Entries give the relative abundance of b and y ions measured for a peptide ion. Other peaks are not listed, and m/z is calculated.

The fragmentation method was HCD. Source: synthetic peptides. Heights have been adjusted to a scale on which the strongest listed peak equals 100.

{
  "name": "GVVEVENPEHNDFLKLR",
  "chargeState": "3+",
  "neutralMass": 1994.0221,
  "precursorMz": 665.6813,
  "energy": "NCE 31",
  "mzs": [157.097, 175.119, 256.166, 288.203, 385.208, 416.298, 521.793, 634.841, 676.450, 691.862, 756.384, 805.918, 824.415, 870.439, 905.520, 919.973, 1042.579, 1268.675],
  "intensities": [32, 33, 25, 4, 16, 5, 13, 77, 7, 50, 49, 82, 13, 100, 13, 51, 15, 16],
  "label": ["b2", "y1", "b3", "y2", "b4", "y3", "y8(2+)", "y10(2+)", "y5", "y11(2+)", "y12(2+)", "y13(2+)", "b8", "y14(2+)", "y7", "y15(2+)", "y8", "y10"]
}

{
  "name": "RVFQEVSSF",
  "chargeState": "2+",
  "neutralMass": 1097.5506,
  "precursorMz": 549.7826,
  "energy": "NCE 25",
  "mzs": [166.086, 253.118, 256.177, 266.156, 330.677, 340.150, 380.211, 403.245, 423.727, 439.219, 467.243, 531.304, 568.261, 660.346, 759.415, 846.447, 933.479],
  "intensities": [55, 69, 3, 2, 10, 24, 8, 4, 12, 2, 2, 11, 1, 46, 100, 82, 45],
  "label": ["y1", "y2", "b2", "b4(2+)", "b5(2+)", "y3", "b6(2+)", "b3", "b7(2+)", "y4", "b8(2+)", "b4", "y5", "b5", "b6", "b7", "b8"]
}

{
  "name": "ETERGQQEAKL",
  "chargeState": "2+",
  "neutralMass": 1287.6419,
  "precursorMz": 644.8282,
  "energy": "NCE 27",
  "mzs": [260.197, 331.234, 415.194, 460.277, 465.262, 479.715, 515.233, 516.241, 579.281, 580.307, 701.321, 773.415, 829.380, 929.516, 958.422, 1029.460],
  "intensities": [28, 19, 2, 2, 3, 9, 7, 2, 18, 8, 9, 3, 15, 3, 48, 100],
  "label": ["y2", "y3", "b7(2+)", "y4", "y8(2+)", "b8(2+)", "b9(2+)", "b4", "b10(2+)", "y10(2+)", "b6", "y7", "b7", "y8", "b8", "b9"]
}

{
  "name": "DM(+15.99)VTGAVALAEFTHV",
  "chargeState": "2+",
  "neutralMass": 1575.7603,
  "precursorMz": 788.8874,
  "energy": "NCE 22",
  "mzs": [118.086, 255.145, 263.070, 356.193, 362.138, 463.186, 503.261, 520.207, 591.244, 632.304, 690.313, 703.341, 761.350, 816.425, 874.434, 887.462, 945.471, 986.531, 1057.568, 1114.589, 1215.637, 1314.705],
  "intensities": [6, 9, 67, 13, 56, 52, 23, 12, 49, 29, 48, 52, 36, 30, 23, 100, 23, 56, 29, 74, 74, 41],
  "label": ["y1", "y2", "b2", "y3", "b3", "b4", "y4", "b5", "b6", "y5", "b7", "y6", "b8", "y7", "b9", "y8", "b10", "y9", "y10", "y11", "y12", "y13"]
}

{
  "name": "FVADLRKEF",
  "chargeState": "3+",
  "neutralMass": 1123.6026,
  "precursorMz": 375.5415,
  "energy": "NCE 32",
  "mzs": [166.086, 247.144, 346.708, 404.222, 415.748, 423.224, 439.740, 489.274, 579.325, 692.409, 807.436, 830.488, 878.473],
  "intensities": [80, 22, 88, 28, 6, 7, 81, 8, 27, 100, 94, 8, 71],
  "label": ["y1", "b2", "y5(2+)", "y6(2+)", "b7(2+)", "y3", "y7(2+)", "y8(2+)", "y4", "y5", "y6", "b7", "y7"]
}

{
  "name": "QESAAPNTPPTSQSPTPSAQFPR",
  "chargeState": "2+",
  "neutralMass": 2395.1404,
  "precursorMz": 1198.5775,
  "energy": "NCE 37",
  "mzs": [175.119, 258.108, 272.172, 345.140, 416.178, 419.240, 487.215, 547.299, 608.309, 618.336, 705.368, 750.876, 799.402, 802.421, 903.468, 1000.521, 1087.553, 1215.612, 1302.644, 1403.691, 1500.744, 1597.797, 1698.845, 1909.940],
  "intensities": [7, 16, 21, 7, 8, 9, 9, 8, 2, 7, 2, 7, 100, 43, 4, 62, 45, 12, 20, 12, 31, 88, 5, 26],
  "label": ["y1", "b2", "y2", "b3", "b4", "y3", "b5", "y4", "y11(2+)", "y5", "y6", "y14(2+)", "y15(2+)", "y7", "y8", "y9", "y10", "y11", "y12", "y13", "y14", "y15", "y16", "y18"]
}

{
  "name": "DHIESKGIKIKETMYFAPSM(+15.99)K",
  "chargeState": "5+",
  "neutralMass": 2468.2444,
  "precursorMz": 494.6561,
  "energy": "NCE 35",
  "mzs": [147.113, 239.620, 253.093, 275.139, 294.148, 366.177, 381.180, 384.188, 440.730, 478.233, 493.944, 504.777, 537.624, 549.270, 561.319, 568.302, 582.252, 591.978, 696.339, 740.412, 805.932, 880.452, 880.460],
  "intensities": [53, 50, 94, 7, 15, 30, 25, 4, 2, 100, 5, 6, 14, 20, 17, 5, 5, 14, 11, 6, 5, 4, 4],
  "label": ["y1", "y4(2+)", "b2", "y5(2+)", "y2", "b3", "y3", "b7(2+)", "b8(2+)", "y4", "b13(3+)", "b9(2+)", "b14(3+)", "y5", "b10(2+)", "y14(3+)", "b5", "b15(3+)", "y6", "b13(2+)", "b14(2+)", "b8", "y15(2+)"]
}

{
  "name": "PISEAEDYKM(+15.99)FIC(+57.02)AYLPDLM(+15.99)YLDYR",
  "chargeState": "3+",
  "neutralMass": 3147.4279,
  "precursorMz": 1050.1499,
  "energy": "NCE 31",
  "mzs": [175.119, 211.144, 298.176, 338.182, 427.219, 453.209, 498.256, 566.293, 601.282, 627.298, 657.824, 720.839, 729.357, 742.325, 836.373, 876.392, 905.389, 989.476, 1201.556, 1314.640, 1327.588, 1440.672, 1477.703],
  "intensities": [8, 30, 12, 55, 13, 10, 8, 6, 26, 13, 7, 8, 10, 13, 15, 11, 13, 12, 100, 16, 7, 10, 11],
  "label": ["y1", "b2", "b3", "y2", "b4", "y3", "b5", "y4", "y9(2+)", "b6", "y10(2+)", "b12(2+)", "y5", "b7", "b14(2+)", "y6", "b8", "y7", "y9", "y10", "b11", "b12", "y11"]
}

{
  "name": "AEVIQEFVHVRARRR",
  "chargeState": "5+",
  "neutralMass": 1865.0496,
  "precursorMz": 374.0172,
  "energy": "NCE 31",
  "mzs": [175.119, 201.087, 300.155, 317.534, 331.220, 350.557, 399.579, 413.239, 442.594, 460.586, 475.797, 485.280, 522.974, 525.331, 598.865, 663.387],
  "intensities": [69, 100, 71, 23, 6, 39, 77, 14, 46, 6, 15, 19, 6, 7, 6, 5],
  "label": ["y1", "b2", "b3", "y7(3+)", "y2", "y8(3+)", "y9(3+)", "b4", "y10(3+)", "b12(3+)", "y7(2+)", "y11(3+)", "y12(3+)", "y8(2+)", "y9(2+)", "y10(2+)"]
}

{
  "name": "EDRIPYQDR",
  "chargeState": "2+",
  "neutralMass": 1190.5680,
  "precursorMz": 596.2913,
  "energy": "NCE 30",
  "mzs": [175.119, 290.146, 306.161, 339.664, 396.206, 401.178, 418.204, 474.257, 514.262, 531.770, 581.268, 611.315, 678.321, 774.378, 791.405, 902.437, 1017.464],
  "intensities": [66, 3, 1, 4, 1, 26, 3, 100, 16, 93, 5, 1, 69, 11, 22, 8, 48],
  "label": ["y1", "y2", "b5(2+)", "y5(2+)", "y6(2+)", "b3", "y3", "y7(2+)", "b4", "y8(2+)", "y4", "b5", "y5", "b6", "y6", "b7", "b8"]
}

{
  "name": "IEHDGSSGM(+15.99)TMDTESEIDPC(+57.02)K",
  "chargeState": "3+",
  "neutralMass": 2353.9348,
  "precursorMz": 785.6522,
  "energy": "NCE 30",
  "mzs": [147.113, 243.134, 307.143, 404.196, 465.685, 495.220, 516.209, 519.223, 632.307, 689.766, 726.305, 761.350, 783.327, 848.382, 930.362, 977.424, 1031.410, 1078.472, 1162.450, 1193.499, 1277.477, 1324.540, 1425.587],
  "intensities": [6, 6, 9, 100, 7, 4, 16, 28, 16, 5, 5, 13, 13, 46, 19, 21, 20, 23, 8, 35, 5, 5, 5],
  "label": ["y1", "b2", "y2", "y3", "b9(2+)", "b4", "b10(2+)", "y4", "y5", "b13(2+)", "b7", "y6", "b8", "y7", "b9", "y8", "b10", "y9", "b11", "y10", "b12", "y11", "y12"]
}

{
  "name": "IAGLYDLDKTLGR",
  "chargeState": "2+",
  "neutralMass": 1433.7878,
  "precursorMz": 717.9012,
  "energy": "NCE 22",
  "mzs": [175.119, 185.128, 232.140, 242.150, 345.224, 355.234, 446.272, 518.297, 540.788, 574.367, 597.330, 625.841, 633.324, 661.359, 689.394, 746.408, 802.478, 861.435, 917.505, 989.530, 1080.568, 1203.662, 1250.674, 1260.683],
  "intensities": [8, 11, 10, 23, 5, 19, 13, 7, 22, 33, 11, 100, 11, 61, 19, 5, 16, 18, 40, 6, 58, 4, 13, 4],
  "label": ["y1", "b2", "y2", "b3", "y3", "b4", "y4", "b5", "y9(2+)", "y5", "y10(2+)", "y11(2+)", "b6", "y12(2+)", "y6", "b7", "y7", "b8", "y8", "b9", "y9", "b11", "y11", "b12"]
}